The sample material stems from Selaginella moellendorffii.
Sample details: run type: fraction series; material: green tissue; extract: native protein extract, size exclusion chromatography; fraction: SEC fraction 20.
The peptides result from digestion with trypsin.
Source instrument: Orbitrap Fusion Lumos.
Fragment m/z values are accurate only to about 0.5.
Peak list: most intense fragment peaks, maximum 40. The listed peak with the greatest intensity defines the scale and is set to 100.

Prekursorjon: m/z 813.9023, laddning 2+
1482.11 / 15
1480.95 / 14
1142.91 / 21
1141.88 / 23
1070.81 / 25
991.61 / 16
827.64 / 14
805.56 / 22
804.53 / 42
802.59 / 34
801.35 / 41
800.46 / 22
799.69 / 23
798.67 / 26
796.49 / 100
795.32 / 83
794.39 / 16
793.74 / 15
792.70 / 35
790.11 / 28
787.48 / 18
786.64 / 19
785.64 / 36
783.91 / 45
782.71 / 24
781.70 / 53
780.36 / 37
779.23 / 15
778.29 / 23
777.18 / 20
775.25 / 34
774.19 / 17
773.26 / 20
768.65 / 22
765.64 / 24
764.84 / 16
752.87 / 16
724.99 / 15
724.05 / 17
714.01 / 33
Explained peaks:
| m/z | ion |
|---|---|
| 827.64 | y_7 |
| 1070.81 | y_9 |
| 1141.88 | y_10 |
| 714.01 | y_13^2 |
| 1480.95 | b_14 |
| 804.53 | precursor-18^2 |
| 1142.91 | y_10 isotope |
| 1482.11 | b_14 isotope |
Candidate sequences:
1) AEGVEANEETHSLLK [fairly confident]
Molecular formula: C68H111N19O27
Monoisotopic mass: 1625.7897 Da
Matched intensity: 17%
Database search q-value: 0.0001
Observed mass: 1625.790 Da
Order not fixed by the main ion series: A1-E2, G3-E5, N7-E8, E9-L14